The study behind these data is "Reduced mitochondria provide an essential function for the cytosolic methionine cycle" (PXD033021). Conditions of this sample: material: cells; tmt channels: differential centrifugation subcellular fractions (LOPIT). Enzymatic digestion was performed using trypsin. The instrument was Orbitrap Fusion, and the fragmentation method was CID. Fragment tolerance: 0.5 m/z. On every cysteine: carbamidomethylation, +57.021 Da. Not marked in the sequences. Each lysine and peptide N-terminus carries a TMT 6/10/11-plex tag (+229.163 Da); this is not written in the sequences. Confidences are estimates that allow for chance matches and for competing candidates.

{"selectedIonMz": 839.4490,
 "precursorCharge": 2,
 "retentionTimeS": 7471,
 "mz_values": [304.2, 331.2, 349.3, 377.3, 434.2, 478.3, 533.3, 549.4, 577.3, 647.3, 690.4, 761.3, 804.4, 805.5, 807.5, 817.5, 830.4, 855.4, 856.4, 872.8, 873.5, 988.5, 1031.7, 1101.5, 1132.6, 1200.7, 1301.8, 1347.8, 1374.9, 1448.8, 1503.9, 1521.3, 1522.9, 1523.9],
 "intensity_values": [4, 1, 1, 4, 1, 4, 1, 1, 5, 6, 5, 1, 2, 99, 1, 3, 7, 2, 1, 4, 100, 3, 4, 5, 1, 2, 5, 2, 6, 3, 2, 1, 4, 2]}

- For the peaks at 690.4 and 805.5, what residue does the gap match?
  Observed 115.1, residue mass 115.0, matched to aspartate (D).

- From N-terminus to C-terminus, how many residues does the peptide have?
  12 residues in total.

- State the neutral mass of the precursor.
  Neutral mass: 1676.883 Da; formula: (m/z − 1.00728) × 2.

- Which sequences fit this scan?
  - FTVLDPETLEER (prob. 0.99)

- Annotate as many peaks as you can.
  y(2) at 304.2; a(1) at 349.3; b(1) at 377.3; b(2) at 478.3; b(3) at 577.3; y(5) at 647.3; b(4) at 690.4; b(5) at 805.5; p-H2O++ at 830.4; y(7) at 873.5; y(8) at 988.5; b(7) at 1031.7; y(9) at 1101.5; b(8) at 1132.6; y(10) at 1200.7; y(11) at 1301.8; b(10) at 1374.9; b(11) at 1503.9

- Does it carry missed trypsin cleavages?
  The peptide contains none.

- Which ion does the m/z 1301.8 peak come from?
  mz=1301.8; ion=y(11); description=the last 11 residues (TVLDPETLEER), charge 1+